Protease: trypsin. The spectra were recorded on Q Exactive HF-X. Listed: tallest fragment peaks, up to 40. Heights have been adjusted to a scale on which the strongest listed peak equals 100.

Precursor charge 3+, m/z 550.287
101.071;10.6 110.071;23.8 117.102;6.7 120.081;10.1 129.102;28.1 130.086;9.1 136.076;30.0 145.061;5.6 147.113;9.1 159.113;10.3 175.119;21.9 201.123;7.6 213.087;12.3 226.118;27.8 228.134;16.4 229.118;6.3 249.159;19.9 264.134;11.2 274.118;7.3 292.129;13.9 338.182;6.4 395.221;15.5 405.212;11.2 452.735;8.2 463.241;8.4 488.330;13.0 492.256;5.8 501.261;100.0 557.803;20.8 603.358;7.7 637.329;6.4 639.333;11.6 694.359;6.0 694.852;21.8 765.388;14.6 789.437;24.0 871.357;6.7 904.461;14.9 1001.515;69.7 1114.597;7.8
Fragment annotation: 175.119 -> y1; 488.330 -> y3; 603.358 -> y4; 789.437 -> y5; 395.221 -> y5++; 904.461 -> y6; 452.735 -> y6++; 1001.515 -> y7; 501.261 -> y7++; 1114.597 -> y8; 557.803 -> y8++; 639.333 -> y9++; 145.061 -> b2; 492.256 -> y7-H2O++; 694.359 -> y10-H2O++; 694.852 -> y10-NH3++; 226.118 -> b3-H2O; 213.087 -> PD internal; 228.134 -> VQ internal; 264.134 -> QY-CO internal; 292.129 -> QY internal; 405.212 -> QYL internal; 101.071 -> imm Q; 136.076 -> imm Y
Proposed sequence: GSVQYLPDWDK(+57.02)KR (prob. 40%) or GSVQYLPDWDKK(+57.02)R (prob. 35%)
These differ only in where the modification sits.